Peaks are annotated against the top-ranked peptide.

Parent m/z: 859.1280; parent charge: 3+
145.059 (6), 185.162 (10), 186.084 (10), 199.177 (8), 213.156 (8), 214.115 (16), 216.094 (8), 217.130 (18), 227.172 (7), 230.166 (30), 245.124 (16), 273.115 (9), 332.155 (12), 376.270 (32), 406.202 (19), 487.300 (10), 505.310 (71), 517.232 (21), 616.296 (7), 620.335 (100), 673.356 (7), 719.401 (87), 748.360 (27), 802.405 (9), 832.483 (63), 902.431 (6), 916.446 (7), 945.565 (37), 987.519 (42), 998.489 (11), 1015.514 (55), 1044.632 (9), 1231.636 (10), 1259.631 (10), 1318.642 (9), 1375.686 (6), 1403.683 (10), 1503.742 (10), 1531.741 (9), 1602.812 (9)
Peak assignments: [(145.059, "internal SG"), (185.162, "internal VL-CO"), (186.084, "internal GQ"), (199.177, "internal LL-CO"), (213.156, "internal VL"), (214.115, "b2+"), (216.094, "internal NT"), (217.130, "internal PF-CO"), (227.172, "internal LL"), (230.166, "cleaved tag"), (245.124, "internal PF"), (273.115, "internal SGQ"), (332.155, "internal PFS"), (376.270, "y1+"), (487.300, "y2-H2O+"), (505.310, "y2+"), (517.232, "internal PFSGQ"), (616.296, "internal PFSGQV"), (620.335, "y3+"), (719.401, "y4+"), (748.360, "b6+"), (832.483, "y5+"), (902.431, "b8+"), (945.565, "y6+"), (987.519, "a9+"), (998.489, "b9-NH3+"), (1015.514, "b9+"), (1044.632, "y7+"), (1231.636, "a11+"), (1259.631, "b11+"), (1375.686, "a13+"), (1403.683, "b13+"), (1503.742, "a14+"), (1531.741, "b14+")]
Call: VNTNYRPGLPFSGQVLLVDEK[+229.1629] (0.99)
Modifications: a TMT 6/10/11-plex tag on K21
Formula: C114[13C]4H188N29[15N]O34
Calculated monoisotopic mass: 2574.4009 Da
Bond coverage: 13 of 20
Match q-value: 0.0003
Protein match: Pregnancy zone protein (Pzp, Q61838)

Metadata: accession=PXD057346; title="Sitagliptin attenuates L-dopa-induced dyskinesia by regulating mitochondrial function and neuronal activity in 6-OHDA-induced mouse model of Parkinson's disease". Sample: Mus musculus. Sample conditions: run type: fraction series; material: striatum; mixed conditions: vehicle + L-dopa and sitagliptin + L-dopa; fraction: fraction 05. Cleavage enzyme: trypsin. The instrument was Orbitrap Exploris 240, and the fragmentation method was HCD.